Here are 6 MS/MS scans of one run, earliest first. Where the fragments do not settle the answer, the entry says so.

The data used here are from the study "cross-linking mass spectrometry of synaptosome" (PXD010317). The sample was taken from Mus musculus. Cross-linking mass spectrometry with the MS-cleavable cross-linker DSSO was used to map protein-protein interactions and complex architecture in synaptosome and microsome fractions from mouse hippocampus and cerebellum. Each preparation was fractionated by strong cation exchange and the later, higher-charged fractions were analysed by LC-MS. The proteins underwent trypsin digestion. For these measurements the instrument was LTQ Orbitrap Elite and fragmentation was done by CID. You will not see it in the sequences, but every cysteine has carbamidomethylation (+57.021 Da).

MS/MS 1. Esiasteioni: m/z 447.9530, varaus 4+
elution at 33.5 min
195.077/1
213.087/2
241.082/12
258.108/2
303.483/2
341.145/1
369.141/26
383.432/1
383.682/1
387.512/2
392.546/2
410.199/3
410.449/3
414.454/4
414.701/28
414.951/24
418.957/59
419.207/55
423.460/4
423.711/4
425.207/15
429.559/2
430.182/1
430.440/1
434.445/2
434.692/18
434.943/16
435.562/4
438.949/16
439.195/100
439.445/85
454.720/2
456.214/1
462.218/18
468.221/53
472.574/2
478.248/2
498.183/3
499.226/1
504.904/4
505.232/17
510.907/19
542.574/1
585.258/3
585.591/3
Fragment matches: 454.720 is y7++ | 303.483 is y7+++ | 387.512 is y9+++ +HD | 425.207 is y10+++ +L | 468.221 is y11+++ +E | 510.907 is y12+++ +Q | 383.432 is y12++++ | 241.082 is b2-H2O | 369.141 is b3-H2O | 498.183 is b4-H2O | 423.460 is precursor-H3PO4++++ | 383.682 is y12++++ isotope | 423.711 is precursor-H3PO4++++ isotope
Peptide call: EEQELHDIHSTRS[+79.9663]K (long shot); EEQELHDIHS[+79.9663]TRSK (long shot); EEQELHDIHST[+79.9663]RSK (long shot)
Positional isomers that this scan does not fully resolve.

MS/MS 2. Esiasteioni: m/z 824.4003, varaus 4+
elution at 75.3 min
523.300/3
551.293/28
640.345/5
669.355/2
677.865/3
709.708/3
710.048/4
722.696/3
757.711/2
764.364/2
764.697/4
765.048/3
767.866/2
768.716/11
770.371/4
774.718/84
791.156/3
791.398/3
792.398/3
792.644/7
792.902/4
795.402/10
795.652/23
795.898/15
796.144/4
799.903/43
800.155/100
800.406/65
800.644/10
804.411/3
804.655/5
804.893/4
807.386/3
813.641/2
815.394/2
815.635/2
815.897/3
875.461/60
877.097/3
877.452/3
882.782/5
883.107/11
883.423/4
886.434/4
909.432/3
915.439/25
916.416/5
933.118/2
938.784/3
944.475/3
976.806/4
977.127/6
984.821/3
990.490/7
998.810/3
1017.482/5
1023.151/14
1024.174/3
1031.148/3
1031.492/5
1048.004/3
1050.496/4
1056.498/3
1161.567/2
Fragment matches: nothing assigned
Peptide call: not identified

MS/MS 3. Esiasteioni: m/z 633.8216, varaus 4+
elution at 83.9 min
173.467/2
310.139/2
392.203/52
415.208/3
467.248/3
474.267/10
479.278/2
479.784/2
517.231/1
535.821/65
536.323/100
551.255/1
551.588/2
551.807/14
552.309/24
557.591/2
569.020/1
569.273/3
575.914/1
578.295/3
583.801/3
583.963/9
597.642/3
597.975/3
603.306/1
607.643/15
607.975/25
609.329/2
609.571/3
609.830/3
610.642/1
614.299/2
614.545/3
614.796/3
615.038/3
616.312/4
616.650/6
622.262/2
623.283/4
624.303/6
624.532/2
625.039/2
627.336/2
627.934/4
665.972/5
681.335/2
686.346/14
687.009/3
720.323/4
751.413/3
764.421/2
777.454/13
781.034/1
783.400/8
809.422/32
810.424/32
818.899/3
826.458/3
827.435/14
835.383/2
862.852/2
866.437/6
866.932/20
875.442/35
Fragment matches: 474.267 is y4 | 686.346 is y6 +PD | 783.400 is y7 +P | 392.203 is y7++ | 751.413 is y14++ | 818.899 is b14++ | 875.442 is b15++ +L | 583.963 is b15+++ | 616.312 is b16+++ +P | 687.009 is b18+++ +PD | 467.248 is b8-H3PO4++ | 826.458 is b15-H3PO4++ | 866.437 is b15-H2O++ | 866.932 is b15-NH3++ | 609.329 is precursor-H3PO4++++ | 310.139 is int PPD | 616.650 is b16+++ isotope
Peptide call: QSREHLLS[+79.9663]PPRSPALPPDPTTR (long shot); QS[+79.9663]REHLLSPPRSPALPPDPTTR (long shot)
Positional isomers that this scan does not fully resolve.

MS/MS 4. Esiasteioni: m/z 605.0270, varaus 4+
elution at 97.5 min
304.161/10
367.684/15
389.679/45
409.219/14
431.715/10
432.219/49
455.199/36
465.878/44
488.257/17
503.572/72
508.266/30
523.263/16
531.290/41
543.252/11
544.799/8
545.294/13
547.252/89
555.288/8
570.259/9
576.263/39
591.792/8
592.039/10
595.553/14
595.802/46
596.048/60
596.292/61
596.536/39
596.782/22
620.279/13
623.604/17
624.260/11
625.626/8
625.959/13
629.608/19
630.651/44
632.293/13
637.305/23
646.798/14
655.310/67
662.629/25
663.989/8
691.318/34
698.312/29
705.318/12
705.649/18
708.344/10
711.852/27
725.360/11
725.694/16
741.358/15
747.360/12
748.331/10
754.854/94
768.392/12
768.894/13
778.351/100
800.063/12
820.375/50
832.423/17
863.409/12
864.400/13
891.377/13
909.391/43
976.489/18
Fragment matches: 304.161 is y2 +ER | 432.219 is y3 +Q | 531.290 is y4 +V | 691.318 is y5 +C | 778.351 is y6 +S | 389.679 is y6++ | 909.391 is y7 +M | 455.199 is y7++ | 543.252 is b4 | 698.312 is b11++ | 465.878 is b11+++ | 754.854 is b12++ +L | 503.572 is b12+++ | 820.375 is b13++ +M | 547.252 is b13+++ | 576.263 is b14+++ +S | 629.608 is b15+++ +C | 662.629 is b16+++ +V | 705.318 is b17+++ +Q | 748.331 is b18+++ +E | 891.377 is y7-H2O | 705.649 is b17+++ isotope
Peptide call: [+43.0058]-RIDDGHRLCNDLMSCVQER (very likely)
Mods: carbamylation on the N-terminus
Molecular formula: C94H157N35O34S3
Share of listed intensity explained: 52%
Bond coverage: 9 of 18
Protein: Protein kinase C and casein kinase substrate in neurons protein 1 (Pacsin1, Q61644)
Position in protein: 28-46
Taxon: Mus musculus

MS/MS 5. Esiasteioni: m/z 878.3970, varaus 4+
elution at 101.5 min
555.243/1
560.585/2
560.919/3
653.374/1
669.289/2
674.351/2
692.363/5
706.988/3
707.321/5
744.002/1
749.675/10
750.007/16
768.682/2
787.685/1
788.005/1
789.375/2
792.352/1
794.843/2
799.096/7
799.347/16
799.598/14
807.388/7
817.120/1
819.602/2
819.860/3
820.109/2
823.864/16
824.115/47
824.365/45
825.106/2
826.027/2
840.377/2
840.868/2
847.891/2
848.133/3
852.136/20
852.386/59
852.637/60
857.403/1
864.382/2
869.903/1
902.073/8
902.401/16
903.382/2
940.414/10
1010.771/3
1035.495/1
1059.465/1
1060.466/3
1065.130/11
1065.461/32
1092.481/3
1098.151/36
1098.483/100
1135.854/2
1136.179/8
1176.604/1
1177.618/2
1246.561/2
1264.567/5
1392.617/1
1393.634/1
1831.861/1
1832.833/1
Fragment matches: 692.363 is y6 | 807.388 is y7 +D | 1035.495 is y9 +DL | 1264.567 is y12 +GGD | 1392.617 is y13 +Q | 1831.861 is y17 | 669.289 is b12++ | 840.377 is b15++ +DLN | 560.585 is b15+++ | 706.988 is b19+++ | 749.675 is b20+++ +Q | 768.682 is b21+++ +G | 787.685 is b22+++ +G | 826.027 is b23+++ +D | 864.382 is b24+++ +D | 902.073 is b25+++ +L | 940.414 is b26+++ +D | 1010.771 is b28+++ +PN | 1065.130 is b29+++ +Y | 1098.151 is b30+++ +V | 1135.854 is b31+++ +L | 674.351 is y6-H2O | 789.375 is y7-H2O | 1246.561 is y12-H2O | 560.919 is b15+++ isotope | 707.321 is b19+++ isotope | 750.007 is b20+++ isotope | 902.401 is b25+++ isotope | 1065.461 is b29+++ isotope | 1098.483 is b30+++ isotope
Peptide call: HGGYQPSDEHKTDLNPDNLQGGDDLDPNYVLS (very likely)
Mods: none
Molecular formula: C149H220N42O57
Share of listed intensity explained: 47%
Bond coverage: 14 of 31
Protein: Creatine kinase B-type (Ckb, Q04447)
Position in protein: 97-128
Taxon: Mus musculus

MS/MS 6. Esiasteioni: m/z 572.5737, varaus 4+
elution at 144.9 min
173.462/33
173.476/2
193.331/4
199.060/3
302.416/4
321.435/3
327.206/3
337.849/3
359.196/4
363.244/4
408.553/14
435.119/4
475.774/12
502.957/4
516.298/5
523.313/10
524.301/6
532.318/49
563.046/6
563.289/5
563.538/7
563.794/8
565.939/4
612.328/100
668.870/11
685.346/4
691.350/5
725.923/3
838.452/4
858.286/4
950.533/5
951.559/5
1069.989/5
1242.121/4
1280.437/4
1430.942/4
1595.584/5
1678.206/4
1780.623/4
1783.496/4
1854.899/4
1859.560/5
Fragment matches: 563.794 is y11++ | 612.328 is y12++ +P | 408.553 is y12+++ | 668.870 is y13++ +L | 950.533 is b9
Peptide call: QPWGLAALLLPPGSGHTSLSRK with an M+1 precursor (toss-up)